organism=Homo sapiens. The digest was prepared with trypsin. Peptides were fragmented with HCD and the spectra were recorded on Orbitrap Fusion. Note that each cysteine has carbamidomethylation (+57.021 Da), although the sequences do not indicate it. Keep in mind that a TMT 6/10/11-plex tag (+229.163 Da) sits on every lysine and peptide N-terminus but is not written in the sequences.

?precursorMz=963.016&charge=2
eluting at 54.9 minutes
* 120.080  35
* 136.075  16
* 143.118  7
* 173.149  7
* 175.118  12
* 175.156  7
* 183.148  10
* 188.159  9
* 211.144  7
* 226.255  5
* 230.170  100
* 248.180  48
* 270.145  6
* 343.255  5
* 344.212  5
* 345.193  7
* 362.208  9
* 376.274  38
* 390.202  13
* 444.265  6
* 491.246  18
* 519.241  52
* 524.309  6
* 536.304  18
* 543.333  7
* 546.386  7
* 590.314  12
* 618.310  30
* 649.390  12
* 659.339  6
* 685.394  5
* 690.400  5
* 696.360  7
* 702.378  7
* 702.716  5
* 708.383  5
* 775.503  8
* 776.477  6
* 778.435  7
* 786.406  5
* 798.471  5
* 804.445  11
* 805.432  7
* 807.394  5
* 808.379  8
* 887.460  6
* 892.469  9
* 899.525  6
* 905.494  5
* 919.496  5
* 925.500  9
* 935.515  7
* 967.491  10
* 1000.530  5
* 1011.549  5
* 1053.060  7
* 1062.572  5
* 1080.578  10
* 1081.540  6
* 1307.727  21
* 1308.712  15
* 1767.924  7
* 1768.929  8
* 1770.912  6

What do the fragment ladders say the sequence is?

The 2+ precursor ion, m/z 963.016, has neutral mass 1924.017 Da.

Series: y; read from: C-terminus; start: water plus a proton (19.018):
y1 376.274: +357.256 = K(+229.16)
y2 536.304: +160.030 = C(+57.02)
y3 649.390: +113.086 = L/I
y4 778.435: +129.045 = E
y5 925.500: +147.065 = F
y ion 1307.727: +382.227 = residues left unassigned
Remainder from the last y ion to MH+: 617.30 = residues left unassigned

b series | from N-terminus | start H+ (1.007):
b1 390.202: +389.195 = C(+57.02) with the terminal +229.16
b2 519.241: +129.039 = E
b3 618.310: +99.069 = V
b5 786.406: +168.096 = a gap that fits A + P (order open)
b6 887.460: +101.054 = T
b7 1000.530: +113.070 = L/I

The steps fix CEV[gap 168.096]TLFELCK, where a mass stands for residues that they leave open. L is written for L/I.

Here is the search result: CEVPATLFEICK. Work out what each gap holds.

Gap 168.096 -> PA (168.090)
Its calculated mass is 1924.020 Da, and the precursor gives 1924.017.

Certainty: high, 99%
Peak assignments: 230.170 whole tag; 519.241 b2; 376.274 y1; 120.080 Imm-F; 618.310 b3; 1307.727 y9; 536.304 y2; 491.246 a2; 390.202 b1; 590.314 a3; 649.390 y3; 362.208 a1; 925.500 y5; 778.435 y4; 270.145 internal-PAT; 659.339 internal-PATLFE; 887.460 b6; 786.406 b5; 1000.530 b7